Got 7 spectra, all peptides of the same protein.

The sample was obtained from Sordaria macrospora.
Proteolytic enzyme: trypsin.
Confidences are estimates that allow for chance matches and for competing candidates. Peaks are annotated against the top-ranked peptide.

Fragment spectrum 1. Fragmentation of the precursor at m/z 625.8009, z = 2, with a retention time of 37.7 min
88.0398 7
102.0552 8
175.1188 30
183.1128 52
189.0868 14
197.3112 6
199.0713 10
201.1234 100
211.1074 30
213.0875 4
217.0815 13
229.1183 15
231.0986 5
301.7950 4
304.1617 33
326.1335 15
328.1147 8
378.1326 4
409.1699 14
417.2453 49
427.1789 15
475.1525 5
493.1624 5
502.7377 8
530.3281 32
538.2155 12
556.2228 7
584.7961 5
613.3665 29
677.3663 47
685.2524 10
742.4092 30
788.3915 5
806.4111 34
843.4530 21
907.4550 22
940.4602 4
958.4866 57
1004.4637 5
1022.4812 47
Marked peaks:
175.1188 y1 +R
304.1617 y2 +E
417.2453 y3 +L
530.3281 y4 +I
677.3663 y5 +M(ox)
806.4111 y6 +E
907.4550 y7 +T
1022.4812 y8 +D
229.1183 b2 +EV
613.3665 y5-CH4SO
742.4092 y6-CH4SO
788.3915 y6-H2O
843.4530 y7-CH4SO
958.4866 y8-CH4SO
1004.4637 y8-H2O
502.7377 y8-H2O^2+
211.1074 b2-H2O
326.1335 b3-H2O
427.1789 b4-H2O
556.2228 b5-H2O
102.0552 a1
201.1234 a2
189.0868 internal-DT-CO
199.0713 internal-DT-H2O
213.0875 internal-TE-H2O
217.0815 internal-DT
231.0986 internal-TE
378.1326 internal-TEM(ox)
493.1624 internal-DTEM(ox)
88.0398 D immonium
Peptide: EVDTEM(ox)ILER
Probability correct: 0.99
Not ruled out: -

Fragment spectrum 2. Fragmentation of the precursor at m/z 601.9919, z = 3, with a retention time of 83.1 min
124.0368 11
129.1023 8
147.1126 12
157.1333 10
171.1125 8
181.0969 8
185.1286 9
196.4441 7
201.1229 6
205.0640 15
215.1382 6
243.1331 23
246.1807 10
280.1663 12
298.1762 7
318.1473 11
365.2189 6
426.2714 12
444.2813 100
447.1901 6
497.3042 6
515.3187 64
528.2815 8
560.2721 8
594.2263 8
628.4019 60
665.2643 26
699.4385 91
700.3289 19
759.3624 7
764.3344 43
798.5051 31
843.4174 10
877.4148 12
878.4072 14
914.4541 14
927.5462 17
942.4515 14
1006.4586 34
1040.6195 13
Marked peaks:
147.1126 y1 +K
246.1807 y2 +V
444.2813 y4 +PT
515.3187 y5 +A
628.4019 y6 +L
699.4385 y7 +A
798.5051 y8 +V
927.5462 y9 +E
205.0640 b2 +GM(ox)
318.1473 b3 +L
447.1901 b4 +E
594.2263 b5 +M(ox)
665.2643 b6 +A
764.3344 b7 +V
877.4148 b8 +L
1006.4586 b9 +E
129.1023 y1-H2O
426.2714 y4-H2O
497.3042 y5-H2O
700.3289 b7-CH4SO
157.1333 internal-AL-CO
171.1125 internal-AV
185.1286 internal-AL
201.1229 internal-TV
215.1382 internal-LE-CO
243.1331 internal-LE
280.1663 internal-PTV-H2O
298.1762 internal-PTV
Peptide: GM(ox)LEM(ox)AVLEVALAPTVK
Probability correct: 0.99
Not ruled out: -

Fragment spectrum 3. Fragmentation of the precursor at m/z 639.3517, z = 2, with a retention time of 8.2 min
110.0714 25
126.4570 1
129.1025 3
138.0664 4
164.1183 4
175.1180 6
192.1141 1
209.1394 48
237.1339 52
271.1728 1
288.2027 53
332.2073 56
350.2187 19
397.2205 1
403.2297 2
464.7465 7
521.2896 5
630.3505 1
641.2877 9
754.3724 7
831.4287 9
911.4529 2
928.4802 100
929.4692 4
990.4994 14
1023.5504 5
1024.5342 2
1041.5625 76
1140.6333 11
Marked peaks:
175.1180 y1 +R
288.2027 y2 +I
403.2297 y3 +D
831.4287 y7
928.4802 y8 +P
464.7465 y8^2+
1041.5625 y9 +L
521.2896 y9^2+
1140.6333 y10 +V
237.1339 b2 +HV
350.2187 b3 +L
990.4994 b9
271.1728 y2-NH3
911.4529 y8-NH3
1023.5504 y9-H2O
1024.5342 y9-NH3
332.2073 b3-H2O
209.1394 a2
630.3505 p-H2O^2+
397.2205 internal-PGNK
641.2877 internal-PGNKED
110.0714 H immonium
Peptide: HVLPGNKEDIR
Probability correct: 0.99
Not ruled out: -

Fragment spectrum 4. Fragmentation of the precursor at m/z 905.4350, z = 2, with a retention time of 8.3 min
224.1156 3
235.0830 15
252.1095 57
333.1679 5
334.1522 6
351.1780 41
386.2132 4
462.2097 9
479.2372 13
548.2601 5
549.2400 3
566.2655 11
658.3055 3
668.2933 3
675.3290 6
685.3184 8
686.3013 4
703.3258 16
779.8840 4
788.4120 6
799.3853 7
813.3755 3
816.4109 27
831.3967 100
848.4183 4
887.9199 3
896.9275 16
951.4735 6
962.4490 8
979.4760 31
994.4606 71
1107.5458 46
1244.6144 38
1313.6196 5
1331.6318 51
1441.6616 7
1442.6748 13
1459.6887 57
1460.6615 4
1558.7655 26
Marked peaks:
386.2132 y4
831.3967 y9
994.4606 y10 +Y
1107.5458 y11 +L
1244.6144 y12 +H
1331.6318 y13 +S
1459.6887 y14 +Q
1558.7655 y15 +V
779.8840 y15^2+
848.4183 y16^2+ +H
252.1095 b2 +NH
351.1780 b3 +V
479.2372 b4 +Q
566.2655 b5 +S
703.3258 b6 +H
816.4109 b7 +L
979.4760 b8 +Y
1313.6196 y13-H2O
1442.6748 y14-NH3
235.0830 b2-NH3
333.1679 b3-H2O
334.1522 b3-NH3
462.2097 b4-NH3
548.2601 b5-H2O
549.2400 b5-NH3
685.3184 b6-H2O
686.3013 b6-NH3
799.3853 b7-NH3
962.4490 b8-NH3
224.1156 a2
675.3290 a6
788.4120 a7
896.9275 p-NH3^2+
Peptide: NHVQSHLYPSSSSGPGR
Probability correct: 0.99
Not ruled out: -

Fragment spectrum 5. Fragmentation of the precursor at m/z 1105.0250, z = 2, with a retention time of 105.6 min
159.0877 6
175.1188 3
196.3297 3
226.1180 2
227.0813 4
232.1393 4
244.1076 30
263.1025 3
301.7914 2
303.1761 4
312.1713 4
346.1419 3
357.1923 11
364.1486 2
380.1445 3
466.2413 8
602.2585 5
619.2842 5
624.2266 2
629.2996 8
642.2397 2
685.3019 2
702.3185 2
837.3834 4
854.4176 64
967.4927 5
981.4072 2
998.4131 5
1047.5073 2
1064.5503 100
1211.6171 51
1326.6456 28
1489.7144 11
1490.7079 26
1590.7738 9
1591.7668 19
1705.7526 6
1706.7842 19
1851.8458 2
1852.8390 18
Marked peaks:
175.1188 y1 +R
232.1393 y2 +G
303.1761 y3 +A
466.2413 y4 +Y
629.2996 y5 +Y
854.4176 y7 +PQ
967.4927 y8 +L
1064.5503 y9 +P
1211.6171 y10 +F
1326.6456 y11 +D
1489.7144 y12 +Y
1590.7738 y13 +T
1705.7526 y14 +D
1852.8390 y15 +F
244.1076 b2 +WG
357.1923 b3 +I
619.2842 b5 +FD
998.4131 b8 +TYD
837.3834 y7-NH3
1047.5073 y9-NH3
702.3185 b6-H2O
226.1180 internal-PQ
263.1025 internal-FD
346.1419 internal-FDT-H2O
364.1486 internal-FDT
380.1445 internal-DTY
Peptide: WGIFDTYDFPLPQYYAGR
Probability correct: 0.99
Not ruled out: -

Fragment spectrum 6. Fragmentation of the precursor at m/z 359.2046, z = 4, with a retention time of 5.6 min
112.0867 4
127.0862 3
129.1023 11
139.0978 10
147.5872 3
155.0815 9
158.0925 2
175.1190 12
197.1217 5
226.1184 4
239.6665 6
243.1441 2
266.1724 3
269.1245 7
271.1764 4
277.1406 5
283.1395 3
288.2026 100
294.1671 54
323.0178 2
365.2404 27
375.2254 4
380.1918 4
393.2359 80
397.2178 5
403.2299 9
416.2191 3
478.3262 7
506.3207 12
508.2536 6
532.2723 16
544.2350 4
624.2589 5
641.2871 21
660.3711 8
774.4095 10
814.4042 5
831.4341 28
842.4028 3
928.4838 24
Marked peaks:
175.1190 y1 +R
288.2026 y2 +I
403.2299 y3 +D
532.2723 y4 +E
660.3711 y5 +K
774.4095 y6 +N
831.4341 y7 +G
416.2191 y7^2+
928.4838 y8 +P
294.1671 b2 +RH
147.5872 b2^2+
393.2359 b3 +V
197.1217 b3^2+
506.3207 b4 +L
158.0925 y1-NH3
271.1764 y2-NH3
814.4042 y7-NH3
277.1406 b2-NH3
375.2254 b3-H2O
266.1724 a2
365.2404 a3
478.3262 a4
127.0862 internal-PG-CO
155.0815 internal-PG
243.1441 internal-NK
269.1245 internal-PGN
397.2178 internal-PGNK
641.2871 internal-PGNKED
112.0867 R-NH3 immonium
Peptide: RHVLPGNKEDIR
Probability correct: 0.99
Not ruled out: -

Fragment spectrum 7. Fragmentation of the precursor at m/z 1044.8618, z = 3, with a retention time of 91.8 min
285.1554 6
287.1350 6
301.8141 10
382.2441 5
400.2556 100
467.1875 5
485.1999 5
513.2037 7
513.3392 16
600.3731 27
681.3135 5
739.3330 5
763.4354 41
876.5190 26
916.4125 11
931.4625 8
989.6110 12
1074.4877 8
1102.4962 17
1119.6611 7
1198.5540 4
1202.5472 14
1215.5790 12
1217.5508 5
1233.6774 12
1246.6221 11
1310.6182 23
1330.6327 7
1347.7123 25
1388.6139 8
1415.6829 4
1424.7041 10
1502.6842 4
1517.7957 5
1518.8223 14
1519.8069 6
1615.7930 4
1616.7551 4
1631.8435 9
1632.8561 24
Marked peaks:
400.2556 y4
513.3392 y5 +L
600.3731 y6 +S
763.4354 y7 +Y
876.5190 y8 +L
989.6110 y9 +L
1233.6774 y11 +DE
1347.7123 y12 +N
1631.8435 y15 +NGL
287.1350 b3 +TAN
1074.4877 b10
1202.5472 b11 +Q
1388.6139 b12 +W
1310.6182 b23^2+
1415.6829 b25^2+ +LP
382.2441 y4-H2O
285.1554 internal-ING
Peptide: TANPNGEDKFQWINGLNDELLYSLPVGK
Probability correct: 0.99
Not ruled out: -

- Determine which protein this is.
  FAD-binding domain-containing protein (SMACR_07304, A0A8S8ZJW4).

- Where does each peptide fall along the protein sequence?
  TANPNGEDKFQWINGLNDELLYSLPVGK (97-124), NHVQSHLYPSSSSGPGR (202-218), RHVLPGNKEDIR (290-301), HVLPGNKEDIR (291-301), WGIFDTYDFPLPQYYAGR (332-349), EVDTEMILER (397-406), GMLEMAVLEVALAPTVK (475-491).

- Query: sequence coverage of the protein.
  102 of 512 residues covered (20%).